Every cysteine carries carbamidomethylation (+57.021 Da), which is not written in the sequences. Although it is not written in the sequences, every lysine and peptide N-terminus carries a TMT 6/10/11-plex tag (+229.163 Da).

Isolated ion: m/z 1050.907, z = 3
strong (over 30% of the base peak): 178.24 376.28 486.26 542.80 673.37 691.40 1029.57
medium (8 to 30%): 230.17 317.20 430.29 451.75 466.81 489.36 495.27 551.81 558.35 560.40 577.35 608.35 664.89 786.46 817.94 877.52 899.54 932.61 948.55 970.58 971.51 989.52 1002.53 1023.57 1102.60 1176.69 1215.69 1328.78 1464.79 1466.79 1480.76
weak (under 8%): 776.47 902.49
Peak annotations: 376.28 -> y(1) | 489.36 -> y(2) | 560.40 -> y(3) | 776.47 -> y(5) | 877.52 -> y(6) | 948.55 -> y(7) | 1480.76 -> y(12) | 577.35 -> b(3) | 691.40 -> b(4) | 902.49 -> b(6) | 989.52 -> b(7) | 1102.60 -> b(8) | 1215.69 -> b(9) | 1328.78 -> b(10) | 971.51 -> b(7)-H2O | 230.17 -> whole tag
Best candidate: FISNPNSIILAVTAANTDMATSEALK
Reliability: 99%
Other candidates: -
Modifications: only the fixed ones
Elemental formula: C133[13C]8H234N32[15N]2O44S
Cleavages seen: 14 of 25
Precursor neutral mass: 3149.699 Da

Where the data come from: The sample was taken from Felis catus. Tissue bead-beaten in RIPA, spiked with beta-lactoglobulin, reduced, alkylated, acetone precipitated, trypsin/Lys-C digested, TMT 6-plex labelled, pooled, RP and SCX cleaned; nanoLC-MS/MS on Orbitrap Fusion Lumos, three injections per TMT set. Conditions of this sample: material: kidney medulla. Cleavage enzyme: trypsin. The instrument in this experiment was Orbitrap Fusion Lumos.